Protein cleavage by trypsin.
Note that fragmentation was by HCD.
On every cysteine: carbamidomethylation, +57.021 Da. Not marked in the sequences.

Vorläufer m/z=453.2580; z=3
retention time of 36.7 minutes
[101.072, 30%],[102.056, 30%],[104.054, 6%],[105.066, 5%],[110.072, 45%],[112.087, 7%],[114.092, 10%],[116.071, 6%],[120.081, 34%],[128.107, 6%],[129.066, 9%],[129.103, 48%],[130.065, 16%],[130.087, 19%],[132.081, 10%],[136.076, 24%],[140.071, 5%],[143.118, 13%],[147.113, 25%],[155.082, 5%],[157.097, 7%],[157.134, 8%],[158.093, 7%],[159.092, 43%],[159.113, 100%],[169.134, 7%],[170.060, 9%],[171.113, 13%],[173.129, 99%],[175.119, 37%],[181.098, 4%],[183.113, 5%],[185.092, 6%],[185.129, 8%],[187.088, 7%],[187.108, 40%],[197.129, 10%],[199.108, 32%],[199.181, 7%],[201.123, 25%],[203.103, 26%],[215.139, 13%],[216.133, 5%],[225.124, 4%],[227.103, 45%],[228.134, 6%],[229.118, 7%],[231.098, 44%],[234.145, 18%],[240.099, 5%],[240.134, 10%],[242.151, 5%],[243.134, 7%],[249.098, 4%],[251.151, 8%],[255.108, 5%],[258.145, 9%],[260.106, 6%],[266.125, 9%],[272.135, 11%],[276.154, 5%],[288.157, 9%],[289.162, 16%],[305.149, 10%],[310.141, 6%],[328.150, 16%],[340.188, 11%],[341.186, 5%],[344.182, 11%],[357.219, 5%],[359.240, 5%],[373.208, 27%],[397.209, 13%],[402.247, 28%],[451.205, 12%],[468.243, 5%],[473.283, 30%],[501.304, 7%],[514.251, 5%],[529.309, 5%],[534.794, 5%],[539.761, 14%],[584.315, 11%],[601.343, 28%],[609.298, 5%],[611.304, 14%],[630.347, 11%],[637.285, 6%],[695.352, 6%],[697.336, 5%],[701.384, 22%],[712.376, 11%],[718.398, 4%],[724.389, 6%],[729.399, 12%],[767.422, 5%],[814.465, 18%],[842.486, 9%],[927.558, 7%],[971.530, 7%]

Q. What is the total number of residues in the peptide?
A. The peptide has 12 residues.

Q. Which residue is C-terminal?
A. Lysine (K).

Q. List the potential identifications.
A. SLTEILAEKPEK, 99%

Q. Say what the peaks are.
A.
147.113  y1
276.154  y2
373.208  y3
187.108  y3^2
501.304  y4
630.347  y5
701.384  y6
814.465  y7
927.558  y8
201.123  b2
129.103  y1-H2O
130.087  y1-NH3
258.145  y2-H2O
242.151  y4-H2O^2
183.113  b2-H2O
173.129  a2
344.182  internal-LTE
102.056  imm E

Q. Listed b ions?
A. b2.